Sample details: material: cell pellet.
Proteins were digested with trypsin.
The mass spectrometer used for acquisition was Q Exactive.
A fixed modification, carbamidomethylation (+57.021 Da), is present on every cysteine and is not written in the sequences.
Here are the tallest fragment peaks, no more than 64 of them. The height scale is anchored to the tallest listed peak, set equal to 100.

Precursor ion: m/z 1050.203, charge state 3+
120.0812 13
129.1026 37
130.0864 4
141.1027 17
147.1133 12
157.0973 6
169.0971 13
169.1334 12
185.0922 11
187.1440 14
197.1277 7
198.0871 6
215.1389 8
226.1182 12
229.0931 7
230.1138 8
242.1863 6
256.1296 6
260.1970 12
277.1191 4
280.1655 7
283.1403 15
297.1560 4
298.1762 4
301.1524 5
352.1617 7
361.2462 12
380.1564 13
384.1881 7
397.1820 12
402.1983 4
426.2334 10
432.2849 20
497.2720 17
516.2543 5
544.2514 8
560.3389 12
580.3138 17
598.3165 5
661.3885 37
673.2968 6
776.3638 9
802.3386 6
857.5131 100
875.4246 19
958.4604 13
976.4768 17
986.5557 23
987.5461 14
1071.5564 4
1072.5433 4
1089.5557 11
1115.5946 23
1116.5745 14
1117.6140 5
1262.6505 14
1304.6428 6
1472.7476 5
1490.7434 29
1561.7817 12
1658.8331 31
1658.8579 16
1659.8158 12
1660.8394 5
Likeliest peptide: LKDGSMGSVTIGGTVSPAGGNFEEPVTQATLK (99%)
PTMs: none | Calculated monoisotopic mass: 3147.5758 Da | Share of listed intensity explained: 83% | Backbone bonds with an ion: 19 of 31 | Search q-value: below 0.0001 | Neutral mass: 3147.587 Da | Order not shown by the fragments: L1-K2, D3-S8, G12-T14, V15-S16, G19-N21, P25-V26
Marked peaks: 120.0812 [imm(F)]; 129.1026 [y1-H2O]; 130.0864 [y1-NH3]; 141.1027 [int(PA-CO)]; 147.1133 [y1]; 157.0973 [int(SP-CO)]; 169.0971 [int(PA)]; 169.1334 [int(PV-CO)]; 185.0922 [int(SP)]; 187.1440 [int(TI-CO)]; 197.1277 [int(PV)]; 215.1389 [int(TI)]; 226.1182 [int(PAG)]; 229.0931 [int(GGN)]; 230.1138 [int(TQ)]; 242.1863 [b2]; 256.1296 [int(SPA)]; 260.1970 [y2]; 277.1191 [int(FE)]; 280.1655 [int(PVT-H2O)]; 283.1403 [int(PAGG)]; 298.1762 [int(PVT)]; 301.1524 [int(KDG)]; 361.2462 [y3]; 397.1820 [int(PAGGN)]; 402.1983 [int(TQAT)]; 426.2334 [int(PVTQ)]; 432.2849 [y4]; 497.2720 [int(PVTQA)]; 544.2514 [int(PAGGNF)]; 560.3389 [y5]; 598.3165 [int(PVTQAT)]; 661.3885 [y6]; 776.3638 [b8]; 857.5131 [y8]; 875.4246 [b9]; 958.4604 [b10-H2O]; 976.4768 [b10]; 986.5557 [y9]; 1071.5564 [b11-H2O]; 1072.5433 [b11-NH3]; 1089.5557 [b11]; 1115.5946 [y10]; 1262.6505 [y11]; 1304.6428 [b14]; 1472.7476 [b16-H2O]; 1490.7434 [b16]; 1561.7817 [y15]; 1658.8331 [b18]